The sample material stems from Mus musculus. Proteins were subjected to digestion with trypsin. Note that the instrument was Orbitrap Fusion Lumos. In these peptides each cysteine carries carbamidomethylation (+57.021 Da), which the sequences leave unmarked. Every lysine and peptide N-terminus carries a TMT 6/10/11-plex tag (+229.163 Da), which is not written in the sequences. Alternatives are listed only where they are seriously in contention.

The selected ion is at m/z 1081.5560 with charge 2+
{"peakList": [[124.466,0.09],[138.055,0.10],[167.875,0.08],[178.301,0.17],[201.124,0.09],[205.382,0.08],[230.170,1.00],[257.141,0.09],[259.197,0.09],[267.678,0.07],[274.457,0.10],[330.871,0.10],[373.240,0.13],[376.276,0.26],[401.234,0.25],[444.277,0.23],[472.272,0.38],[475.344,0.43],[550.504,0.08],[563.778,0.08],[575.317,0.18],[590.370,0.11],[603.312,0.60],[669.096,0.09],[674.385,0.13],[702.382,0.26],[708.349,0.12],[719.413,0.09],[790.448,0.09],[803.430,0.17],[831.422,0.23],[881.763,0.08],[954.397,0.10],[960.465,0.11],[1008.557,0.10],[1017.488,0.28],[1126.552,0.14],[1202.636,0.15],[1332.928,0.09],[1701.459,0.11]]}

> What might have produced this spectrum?
1. GNAMVEEGHFAAEDVK, 99%

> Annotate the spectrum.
{"y1": 376.28, "y2": 475.34, "y3": 590.37, "y4": 719.41, "y5": 790.45, "y7": 1008.56, "y9": 1202.64, "b2": 401.23, "b3": 472.27, "b4": 603.31, "b5": 702.38, "b6": 831.42, "b7": 960.47, "b8": 1017.49, "a1": 259.20, "a2": 373.24, "a3": 444.28, "a4": 575.32, "a5": 674.39, "a6": 803.43, "cleaved tag": 230.17}

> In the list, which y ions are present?
y1, y2, y3, y4, y5, y7 and y9.

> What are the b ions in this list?
b2, b3, b4, b5, b6, b7 and b8.

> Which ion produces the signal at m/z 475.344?
m/z 475.344, ion y2, the last 2 residues (VK), charge 1+.